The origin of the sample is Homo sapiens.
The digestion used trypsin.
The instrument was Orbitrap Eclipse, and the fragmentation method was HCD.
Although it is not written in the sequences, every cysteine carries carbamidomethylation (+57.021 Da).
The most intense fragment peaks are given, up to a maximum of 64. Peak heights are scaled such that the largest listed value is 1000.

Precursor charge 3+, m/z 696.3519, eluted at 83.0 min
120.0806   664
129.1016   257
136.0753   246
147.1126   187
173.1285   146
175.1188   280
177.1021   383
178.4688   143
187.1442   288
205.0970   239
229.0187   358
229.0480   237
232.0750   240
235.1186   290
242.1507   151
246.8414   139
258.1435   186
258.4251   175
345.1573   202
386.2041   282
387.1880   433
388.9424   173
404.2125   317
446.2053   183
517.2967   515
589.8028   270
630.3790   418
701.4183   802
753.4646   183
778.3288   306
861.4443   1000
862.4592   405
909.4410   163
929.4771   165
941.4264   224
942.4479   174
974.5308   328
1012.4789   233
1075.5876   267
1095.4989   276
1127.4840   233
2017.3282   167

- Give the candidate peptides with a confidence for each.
  GFIPHCTQATLCALIQEK, high, 99%

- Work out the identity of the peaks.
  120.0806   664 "imm(F)"
129.1016   257 "y1-18"
136.0753   246 "?"
147.1126   187 "y1"
173.1285   146 "?"
175.1188   280 "?"
177.1021   383 "a2"
178.4688   143 "?"
187.1442   288 "?"
205.0970   239 "b2"
229.0187   358 "?"
229.0480   237 "?"
232.0750   240 "CA internal"
235.1186   290 "PH internal"
242.1507   151 "IQ internal"
246.8414   139 "?"
258.1435   186 "y2-18"
258.4251   175 "?"
345.1573   202 "LCA internal"
386.2041   282 "y3-18"
387.1880   433 "y3-17"
388.9424   173 "?"
404.2125   317 "y3"
446.2053   183 "ATLC internal"
517.2967   515 "y4"
589.8028   270 "?"
630.3790   418 "y5"
701.4183   802 "y6"
753.4646   183 "?"
778.3288   306 "?"
861.4443   1000 "y7"
862.4592   405 "?"
909.4410   163 "?"
929.4771   165 "?"
941.4264   224 "b8"
942.4479   174 "?"
974.5308   328 "y8"
1012.4789   233 "?"
1075.5876   267 "y9"
1095.4989   276 "b10-18"
1127.4840   233 "?"
2017.3282   167 "?"